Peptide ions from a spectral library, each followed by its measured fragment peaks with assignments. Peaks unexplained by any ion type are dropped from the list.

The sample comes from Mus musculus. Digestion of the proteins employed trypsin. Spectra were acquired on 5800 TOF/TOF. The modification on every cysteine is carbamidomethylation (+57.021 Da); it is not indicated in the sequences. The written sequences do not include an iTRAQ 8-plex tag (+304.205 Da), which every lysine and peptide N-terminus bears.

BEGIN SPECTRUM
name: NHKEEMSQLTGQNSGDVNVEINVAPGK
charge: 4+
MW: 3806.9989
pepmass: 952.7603
m/z, height, ion
228.133, 3, internal-IN
303.200, 10, y3(2+)
451.313, 3, y1
508.333, 11, y2
605.389, 100, y3
676.427, 70, y4
775.496, 9, y5
822.088, 3, b17(3+)
889.535, 19, y6
1131.664, 11, y8
1403.699, 6, b20(2+)
1464.754, 8, b7
1566.817, 4, b23(2+)
1705.925, 4, b9
2365.160, 18, b16
2578.271, 39, b18
2677.343, 33, b19
2919.486, 23, b21
3016.501, 9, b22-NH3
3033.509, 58, b22
3115.540, 11, b23-NH3
3132.583, 85, b23
3186.577, 10, b24-NH3
3203.635, 30, b24
END SPECTRUM
Reliability: 99%

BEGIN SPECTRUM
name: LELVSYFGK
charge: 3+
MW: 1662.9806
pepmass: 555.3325
m/z, height, ion
136.077, 100, immonium Y
305.210, 3, cleaved tag
418.291, 7, b1
508.337, 34, y2
519.341, 7, a2
547.337, 39, b2
632.423, 7, a3
655.406, 29, y3
660.421, 42, b3
759.490, 18, b4
818.472, 6, y4
828.511, 18, b5-H2O
846.523, 13, b5
887.494, 3, y5-H2O
905.504, 14, y5
991.577, 2, b6-H2O
1009.590, 3, b6
END SPECTRUM
Reliability: 99%

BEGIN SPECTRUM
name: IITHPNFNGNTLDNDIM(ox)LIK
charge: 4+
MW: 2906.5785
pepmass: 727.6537
m/z, height, ion
201.124, 9, internal-LD-CO
229.120, 6, internal-LD
230.078, 18, internal-DN
233.132, 24, internal-IM(ox)-CO
261.126, 12, internal-IM(ox)
418.296, 12, b1
451.317, 59, y1
531.380, 11, b2
564.401, 52, y2
614.419, 6, b3-H2O
621.353, 7, b8(2+)
632.429, 11, b3
677.485, 42, y3
741.492, 6, a4
748.400, 17, b11-H2O(2+)
751.476, 6, b4-H2O
757.407, 29, b11(2+)
760.525, 23, y4-CH4SO
769.488, 25, b4
824.523, 38, y4
937.607, 5, y5
980.583, 14, b6
1099.658, 7, a7
1127.651, 12, b7
1298.718, 14, b9
1384.759, 6, a10
1412.752, 46, b10
1485.801, 8, a11
1495.797, 11, b11-H2O
1496.792, 30, b11-NH3
1513.804, 12, b11
1598.892, 6, a12
1609.874, 10, y11
1626.885, 20, b12
1724.895, 8, b13-NH3
1741.913, 28, b13
1855.955, 10, b14
1952.962, 36, b15-H2O
1970.984, 100, b15
2084.070, 10, b16
END SPECTRUM
Reliability: 99%

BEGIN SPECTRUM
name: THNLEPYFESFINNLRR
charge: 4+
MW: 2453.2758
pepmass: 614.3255
m/z, height, ion
110.072, 100, immonium H
136.077, 56, immonium Y
175.121, 24, y1
329.182, 19, b3(2+)
378.263, 9, a1
385.729, 6, b4(2+)
406.255, 22, b1
510.294, 5, y8(2+)
515.326, 9, a2
543.321, 21, b2
655.361, 26, y5-NH3
729.881, 8, y11(2+)
770.447, 9, b4
778.399, 16, y12(2+)
899.489, 8, b5
END SPECTRUM
Reliability: 99%